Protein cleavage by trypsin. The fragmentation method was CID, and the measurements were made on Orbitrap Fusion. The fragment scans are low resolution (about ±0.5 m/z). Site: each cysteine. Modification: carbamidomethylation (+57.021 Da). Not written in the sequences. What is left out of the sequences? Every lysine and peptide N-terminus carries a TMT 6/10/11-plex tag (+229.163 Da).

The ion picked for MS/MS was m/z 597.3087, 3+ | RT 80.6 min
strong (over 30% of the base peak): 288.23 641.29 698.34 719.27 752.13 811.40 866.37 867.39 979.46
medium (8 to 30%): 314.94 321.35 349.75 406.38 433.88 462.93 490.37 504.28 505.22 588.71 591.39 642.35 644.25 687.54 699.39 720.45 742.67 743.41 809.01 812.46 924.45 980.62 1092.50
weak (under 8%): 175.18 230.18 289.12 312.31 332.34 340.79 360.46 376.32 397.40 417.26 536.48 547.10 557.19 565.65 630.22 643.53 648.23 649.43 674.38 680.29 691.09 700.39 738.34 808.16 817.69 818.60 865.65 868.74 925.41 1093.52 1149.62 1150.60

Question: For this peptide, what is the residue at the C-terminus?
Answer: Arginine, symbol R.

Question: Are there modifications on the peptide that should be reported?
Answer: Modifications to report: none.

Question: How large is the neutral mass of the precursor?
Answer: (m/z − 1.00728) × 3 = 1788.904 Da.

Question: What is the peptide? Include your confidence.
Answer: EECAFIIGHSEIR
How sure: 99%

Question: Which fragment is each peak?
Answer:
y1	175.18
y2	288.23
y3	417.26
y4	504.28
y5	641.29
y5++	321.35
y6	698.34
y6++	349.75
y7	811.40
y7++	406.38
y8	924.45
y8++	462.93
y9++	536.48
b3	648.23
b4	719.27
b5	866.37
b5++	433.88
b6	979.46
b6++	490.37
b7	1092.50
b8	1149.62
b9++	644.25
b10++	687.54
b11++	752.13
y6-H2O	680.29
y6-H2O++	340.79
b3-H2O	630.22
parent-H2O+++	591.39
y4 13C	505.22
y5 13C	642.35
y6 13C	699.39
b4 13C	720.45
y7 13C	812.46
b5 13C	867.39
y8 13C	925.41
b6 13C	980.62
b7 13C	1093.52
b8 13C	1150.60

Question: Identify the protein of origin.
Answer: Long chain acyl-CoA synthetase 7 (PAPYR_3530, A0ABQ8UMS4), residues 139 to 151.

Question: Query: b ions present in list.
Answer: b3, b4, b5, b6, b7, b8, b9, b10 and b11.

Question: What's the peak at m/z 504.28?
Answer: m/z 504.28 is labelled y4, which refers to the last 4 residues (SEIR), charge 1+.